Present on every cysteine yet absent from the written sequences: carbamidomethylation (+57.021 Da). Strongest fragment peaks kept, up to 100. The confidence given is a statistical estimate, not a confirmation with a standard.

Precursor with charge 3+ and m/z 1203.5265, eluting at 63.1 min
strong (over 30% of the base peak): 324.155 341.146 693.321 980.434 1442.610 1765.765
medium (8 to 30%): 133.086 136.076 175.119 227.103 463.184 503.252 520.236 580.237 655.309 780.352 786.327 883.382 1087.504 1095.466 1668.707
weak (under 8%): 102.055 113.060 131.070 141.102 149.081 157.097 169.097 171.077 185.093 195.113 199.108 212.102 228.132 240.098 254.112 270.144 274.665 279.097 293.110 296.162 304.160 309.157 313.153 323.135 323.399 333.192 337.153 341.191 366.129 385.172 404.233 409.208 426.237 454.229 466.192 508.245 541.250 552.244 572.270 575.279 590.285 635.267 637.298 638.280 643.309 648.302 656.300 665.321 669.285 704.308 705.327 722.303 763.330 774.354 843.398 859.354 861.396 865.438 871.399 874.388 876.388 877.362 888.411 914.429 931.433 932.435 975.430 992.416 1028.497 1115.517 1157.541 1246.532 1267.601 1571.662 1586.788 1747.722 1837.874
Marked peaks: 175.119 = y1; 304.160 = y2; 520.236 = y4; 635.267 = y5; 883.382 = y7; 980.434 = y8; 1095.466 = y9; 1442.610 = y12; 1571.662 = y13; 786.327 = y13 2+; 1668.707 = y14; 1765.765 = y15; 240.098 = b2; 337.153 = b3; 466.192 = b4; 580.237 = b5; 693.321 = b6; 780.352 = b7; 1267.601 = b11; 874.388 = y15-H2O 2+; 763.330 = b7-NH3; 876.388 = b8-H2O; 877.362 = b8-NH3; 1087.504 = b10-NH3; 212.102 = a2; 309.157 = a3; 552.244 = a5; 141.102 = int. AP-CO; 157.097 = int. PS-CO; 169.097 = int. AP; 185.093 = int. PS; 195.113 = int. PP; 199.108 = int. PE-CO; 227.103 = int. PE; 279.097 = int. YD; 323.135 = int. PEN-H2O; 324.155 = int. PPE; 341.146 = int. PEN; 366.129 = int. SYD; 454.229 = int. PENI; 463.184 = int. PSYD; 503.252 = int. PLYE; 508.245 = int. PPEPS; 590.285 = int. PLYES; 655.309 = int. PENISN; 102.055 = imm E; 136.076 = imm Y
Best hit: [Gln->pyro-Glu]-QQPENISNPLYESTTSAPPEPSYDPFTDSEER
Conf.: near certain
Modified residues: cyclisation to pyroglutamate on the N-terminus
Chemical formula: C156H226N38O61
Calculated monoisotopic mass: 3607.5751 Da
Explained intensity: 76%
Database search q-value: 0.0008
From protein: Stabilin-2 (STAB2, Q8WWQ8)
Organism: Homo sapiens
Order not shown by the fragments: Q1-Q2, N8-Y11, E12-A17, P21-Y23, F26-T27, S29-E30

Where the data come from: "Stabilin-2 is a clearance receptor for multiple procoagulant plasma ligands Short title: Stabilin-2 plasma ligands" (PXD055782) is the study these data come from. The sample derives from Homo sapiens. Cleavage enzyme: trypsin. The instrument was Q Exactive, and the fragmentation method was HCD.